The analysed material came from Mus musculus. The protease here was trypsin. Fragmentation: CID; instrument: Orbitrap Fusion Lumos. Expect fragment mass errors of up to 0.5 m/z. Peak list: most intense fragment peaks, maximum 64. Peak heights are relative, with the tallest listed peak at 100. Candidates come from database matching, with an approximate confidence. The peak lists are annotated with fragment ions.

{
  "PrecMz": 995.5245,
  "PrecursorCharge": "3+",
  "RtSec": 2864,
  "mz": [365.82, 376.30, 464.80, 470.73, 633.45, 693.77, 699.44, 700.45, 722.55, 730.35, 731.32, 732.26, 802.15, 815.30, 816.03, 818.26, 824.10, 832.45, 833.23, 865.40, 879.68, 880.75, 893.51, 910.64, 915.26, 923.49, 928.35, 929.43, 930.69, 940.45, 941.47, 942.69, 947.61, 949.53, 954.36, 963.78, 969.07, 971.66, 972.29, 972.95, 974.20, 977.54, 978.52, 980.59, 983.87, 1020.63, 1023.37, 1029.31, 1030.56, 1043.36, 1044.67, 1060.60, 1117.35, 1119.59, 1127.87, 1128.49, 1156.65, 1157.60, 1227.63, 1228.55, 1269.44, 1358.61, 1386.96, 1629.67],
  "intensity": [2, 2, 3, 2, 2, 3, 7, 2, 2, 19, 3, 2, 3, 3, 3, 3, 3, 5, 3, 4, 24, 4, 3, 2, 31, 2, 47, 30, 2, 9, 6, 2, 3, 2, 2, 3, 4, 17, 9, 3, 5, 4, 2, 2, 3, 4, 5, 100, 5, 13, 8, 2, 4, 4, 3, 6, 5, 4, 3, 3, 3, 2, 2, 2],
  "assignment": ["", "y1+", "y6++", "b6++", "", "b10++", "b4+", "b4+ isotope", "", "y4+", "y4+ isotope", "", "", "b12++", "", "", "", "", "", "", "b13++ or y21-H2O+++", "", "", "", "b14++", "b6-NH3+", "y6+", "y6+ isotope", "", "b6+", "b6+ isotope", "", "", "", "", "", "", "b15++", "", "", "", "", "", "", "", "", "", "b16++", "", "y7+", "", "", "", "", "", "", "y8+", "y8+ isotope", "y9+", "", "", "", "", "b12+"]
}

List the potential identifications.
(+229.16)-TRPDLQPGYEGWQAIDPTPQEK(+229.16), 99%

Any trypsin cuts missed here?
The peptide contains none.

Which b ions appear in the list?
b4, b6, b10, b12, b14, b15 and b16.

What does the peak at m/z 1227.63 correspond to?
m/z 1227.63 represents y9+, namely the last 9 residues (AIDPTPQEK), charge 1+.